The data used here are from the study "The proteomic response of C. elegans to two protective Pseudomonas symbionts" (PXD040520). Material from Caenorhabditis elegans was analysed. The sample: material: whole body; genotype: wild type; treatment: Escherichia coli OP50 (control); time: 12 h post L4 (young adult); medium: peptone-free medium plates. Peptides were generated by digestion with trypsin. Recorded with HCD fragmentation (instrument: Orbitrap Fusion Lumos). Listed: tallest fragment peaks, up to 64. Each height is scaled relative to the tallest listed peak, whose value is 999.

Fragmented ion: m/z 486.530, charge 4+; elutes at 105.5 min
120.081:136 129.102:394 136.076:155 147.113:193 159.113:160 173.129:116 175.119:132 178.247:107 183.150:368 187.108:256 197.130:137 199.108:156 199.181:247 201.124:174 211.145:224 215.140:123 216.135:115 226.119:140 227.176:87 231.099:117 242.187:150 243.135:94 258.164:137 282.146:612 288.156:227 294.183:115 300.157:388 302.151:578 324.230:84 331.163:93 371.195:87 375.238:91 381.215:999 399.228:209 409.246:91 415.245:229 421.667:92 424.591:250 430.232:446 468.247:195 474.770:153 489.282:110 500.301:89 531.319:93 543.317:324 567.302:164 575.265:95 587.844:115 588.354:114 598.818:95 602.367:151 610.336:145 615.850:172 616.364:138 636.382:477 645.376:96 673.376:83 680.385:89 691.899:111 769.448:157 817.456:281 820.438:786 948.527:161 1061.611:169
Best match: SKDVIEPILKPQWYVK
Assignment confidence: near certain, 99%
Monoisotopic mass: 1942.0928 Da; Backbone bonds with an ion: 10 of 15; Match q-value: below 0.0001; Protein: Valine--tRNA ligase (glp-4, Q9U1Q4); Residues: 448-463; Observed mass: 1942.091 Da
Fragment assignments:
120.081 136 ?
129.102 394 y1-H2O
136.076 155 Imm-Y
147.113 193 y1
159.113 160 ?
173.129 116 ?
175.119 132 ?
178.247 107 ?
183.150 368 ?
187.108 256 ?
197.130 137 ?
199.108 156 b2-NH3
199.181 247 ?
201.124 174 ?
211.145 224 ?
215.140 123 ?
216.135 115 b2
226.119 140 ?
227.176 87 ?
231.099 117 ?
242.187 150 ?
243.135 94 ?
258.164 137 ?
282.146 612 ?
288.156 227 ?
294.183 115 ?
300.157 388 ?
302.151 578 ?
324.230 84 internal PIL
331.163 93 b3
371.195 87 ?
375.238 91 ?
381.215 999 ?
399.228 209 ?
409.246 91 y3
415.245 229 ?
421.667 92 ?
424.591 250 y10³⁺
430.232 446 b4
468.247 195 ?
474.770 153 y7²⁺
489.282 110 b9-H2O²⁺
500.301 89 ?
531.319 93 y8²⁺
543.317 324 b5
567.302 164 ?
575.265 95 internal PQWY
587.844 115 ?
588.354 114 ?
598.818 95 ?
602.367 151 ?
610.336 145 ?
615.850 172 ?
616.364 138 ?
636.382 477 y10²⁺
645.376 96 ?
673.376 83 ?
680.385 89 ?
691.899 111 y11-H2O²⁺
769.448 157 ?
817.456 281 ?
820.438 786 y6
948.527 161 y7
1061.611 169 y8